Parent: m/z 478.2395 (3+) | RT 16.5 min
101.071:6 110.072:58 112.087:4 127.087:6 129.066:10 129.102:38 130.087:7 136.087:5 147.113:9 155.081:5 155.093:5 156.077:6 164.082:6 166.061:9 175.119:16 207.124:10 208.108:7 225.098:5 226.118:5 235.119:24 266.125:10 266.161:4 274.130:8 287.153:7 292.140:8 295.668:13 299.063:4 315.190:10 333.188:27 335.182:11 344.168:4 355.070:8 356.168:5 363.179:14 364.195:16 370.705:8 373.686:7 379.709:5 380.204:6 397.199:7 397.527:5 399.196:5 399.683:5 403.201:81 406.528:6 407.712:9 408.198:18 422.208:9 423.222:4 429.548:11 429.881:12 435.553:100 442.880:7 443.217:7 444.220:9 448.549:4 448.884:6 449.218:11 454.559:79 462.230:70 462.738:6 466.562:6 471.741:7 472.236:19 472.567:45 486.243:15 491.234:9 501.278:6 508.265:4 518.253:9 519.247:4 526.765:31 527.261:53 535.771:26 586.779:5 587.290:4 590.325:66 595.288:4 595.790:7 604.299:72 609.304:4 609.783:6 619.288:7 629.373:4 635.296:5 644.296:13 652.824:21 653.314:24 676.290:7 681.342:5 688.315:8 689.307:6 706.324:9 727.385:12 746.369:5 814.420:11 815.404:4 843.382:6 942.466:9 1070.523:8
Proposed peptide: AGPHQQSHKESAR [very high, 99%]
PTMs: none | Elemental formula: C58H93N23O20 | Precursor mass error: -0.0 ppm | Matched intensity: 74% | Backbone bonds with an ion: 11 of 12 | Protein's organism: Homo sapiens | Measured neutral mass: 1431.697 Da
Peak annotations: 435.553 = y11+++, 403.201 = y10+++, 454.559 = y12+++, 604.299 = y10++, 462.230 = y4, 590.325 = y5, 110.072 = Imm-H, 527.261 = y9-NH3++, 472.567 = p-NH3+++, 526.765 = y9-H2O++, 333.188 = y3, 535.771 = y9++, 235.119 = PH internal, 652.824 = y11++, 472.236 = p-H2O+++, 364.195 = y6++, 175.119 = y1, 486.243 = b9++, 363.179 = b4, 295.668 = y5++, 727.385 = y6, 814.420 = y7, 335.182 = a4, 207.124 = PH-CO internal, 129.066 = b2, 266.125 = HQ internal, 407.712 = y7++, 706.324 = b7, 444.220 = y4-H2O, 491.234 = b5, 942.466 = y8, 292.140 = GPH internal, 1070.523 = y9, 688.315 = b7-H2O, 595.790 = y10-NH3++, 619.288 = b6, 208.108 = b3-H2O, 287.153 = y5-NH3++, 471.741 = y8++, 689.307 = b7-NH3, 127.087 = GP-CO internal, 843.382 = b8, 101.071 = a2, 462.738 = y8-H2O++, 681.342 = y12++, 399.196 = y7-NH3++, 226.118 = b3, 225.098 = SH internal, 155.081 = GP internal, 112.087 = Imm-R-NH3, 595.288 = y10-H2O++, 266.161 = HK internal

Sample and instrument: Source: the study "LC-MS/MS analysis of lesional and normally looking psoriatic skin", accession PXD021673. Sample source (organism): Homo sapiens. Conditions of this sample: material: healthy skin; clinical group: healthy volunteer. Proteins were subjected to digestion with trypsin. Spectra from Q Exactive, fragmentation method HCD.